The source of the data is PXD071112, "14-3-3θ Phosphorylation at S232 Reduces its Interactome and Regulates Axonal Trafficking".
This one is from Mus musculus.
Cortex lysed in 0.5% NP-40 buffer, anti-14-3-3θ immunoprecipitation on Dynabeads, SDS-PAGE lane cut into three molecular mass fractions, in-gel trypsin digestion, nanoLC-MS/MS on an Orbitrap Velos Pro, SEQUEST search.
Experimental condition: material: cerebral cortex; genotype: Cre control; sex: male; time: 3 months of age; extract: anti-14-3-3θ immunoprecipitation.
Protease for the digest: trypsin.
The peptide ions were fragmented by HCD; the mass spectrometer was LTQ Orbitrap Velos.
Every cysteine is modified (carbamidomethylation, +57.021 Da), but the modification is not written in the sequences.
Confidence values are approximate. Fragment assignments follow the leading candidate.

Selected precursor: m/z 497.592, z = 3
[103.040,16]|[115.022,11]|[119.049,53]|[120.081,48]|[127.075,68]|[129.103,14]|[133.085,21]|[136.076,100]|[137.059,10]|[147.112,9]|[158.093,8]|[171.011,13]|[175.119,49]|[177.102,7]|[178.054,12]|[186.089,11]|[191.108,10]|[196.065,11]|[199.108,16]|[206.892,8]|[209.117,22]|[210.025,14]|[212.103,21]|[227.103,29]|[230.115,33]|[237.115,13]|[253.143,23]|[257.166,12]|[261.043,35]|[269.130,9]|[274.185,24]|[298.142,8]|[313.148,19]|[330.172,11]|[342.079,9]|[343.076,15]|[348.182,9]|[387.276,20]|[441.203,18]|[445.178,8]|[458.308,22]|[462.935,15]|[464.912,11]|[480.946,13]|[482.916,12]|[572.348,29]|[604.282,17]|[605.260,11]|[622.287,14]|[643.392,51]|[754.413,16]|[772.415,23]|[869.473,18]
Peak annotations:
136.076: imm(Y)
158.093: y1-NH3
175.119: y1
186.089: int. AN
199.108: int. PE-CO
212.103: b2-H2O
227.103: int. PE
230.115: b2
257.166: y2-NH3
274.185: y2
313.148: b3-H2O
387.276: y3
441.203: b4-H2O
458.308: y4
572.348: y5
604.282: b5-H2O
605.260: b5-NH3
622.287: b5
643.392: y6
754.413: y7-H2O
869.473: y8
Top hit: QTTQYPEANALVR 0.99
Modifications: none
Theoretical neutral mass: 1489.7525 Da
Matched intensity: 49%
Bonds covered: 8 of 12
Measured neutral mass: 1489.754 Da
Residues the ladder does not order: Q1-T2, T3-Y5, P6-E7